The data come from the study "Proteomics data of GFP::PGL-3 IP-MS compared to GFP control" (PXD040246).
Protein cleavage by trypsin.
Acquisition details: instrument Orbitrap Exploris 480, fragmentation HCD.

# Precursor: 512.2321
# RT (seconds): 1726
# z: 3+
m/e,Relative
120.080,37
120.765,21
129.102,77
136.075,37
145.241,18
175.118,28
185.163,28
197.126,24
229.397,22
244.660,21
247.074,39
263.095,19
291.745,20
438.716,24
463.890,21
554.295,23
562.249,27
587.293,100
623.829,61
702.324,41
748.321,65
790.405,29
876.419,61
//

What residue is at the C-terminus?
The residue is arginine (R).

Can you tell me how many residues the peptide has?
It has 12 residues.

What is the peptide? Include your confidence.
MDDPTVKWEEER
Probability correct: 99%

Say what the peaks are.
| m/z | ion |
|---|---|
| 175.12 | y1+ |
| 247.07 | b2+ |
| 438.72 | y6++ |
| 562.25 | y4+ |
| 587.29 | y9++ |
| 702.32 | y11++ |
| 748.32 | y5+ |
| 876.42 | y6+ |

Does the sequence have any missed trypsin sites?
It contains 1, located after K7.